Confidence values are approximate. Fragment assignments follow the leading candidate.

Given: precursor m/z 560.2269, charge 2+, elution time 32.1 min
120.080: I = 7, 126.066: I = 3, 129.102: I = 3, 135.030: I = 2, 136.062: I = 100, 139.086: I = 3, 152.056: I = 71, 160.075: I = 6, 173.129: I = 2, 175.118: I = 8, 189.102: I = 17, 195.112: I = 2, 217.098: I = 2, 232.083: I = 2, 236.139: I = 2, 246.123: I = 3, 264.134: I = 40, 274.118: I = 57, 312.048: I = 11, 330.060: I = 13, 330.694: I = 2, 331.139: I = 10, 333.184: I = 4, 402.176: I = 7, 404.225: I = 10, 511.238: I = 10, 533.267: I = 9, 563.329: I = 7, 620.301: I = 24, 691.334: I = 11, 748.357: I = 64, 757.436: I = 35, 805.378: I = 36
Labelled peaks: y1 +R = 175.118, y3 +SA = 333.184, y4 +A = 404.225, y5 +E = 533.267, y6 +S = 620.301, y7 +A = 691.334, y8 +G = 748.357, y9 +G = 805.378, b2-H3PO4 = 217.098, b3-H3PO4 = 274.118, b4-H3PO4 = 331.139, b5-H3PO4 = 402.176, parent-H3PO4²⁺ = 511.238, immonium F = 120.080
Peptide: S(+79.97)FGGASEASAR
Confidence: firm, 99%
Chemical formula: C42H67N14O20P
Theoretical neutral mass: 1118.4394 Da
Bond coverage: 8 of 10
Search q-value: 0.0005
Protein: Trafficking protein particle complex subunit 12 (TRAPPC12, Q8WVT3)
Residues: 184-194
Protein's organism: Homo sapiens

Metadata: This sample is of Homo sapiens origin. Experimental condition: material: cancer cell line. Enzymatic digestion was performed using trypsin. Measurements were performed with Q Exactive Plus as the instrument.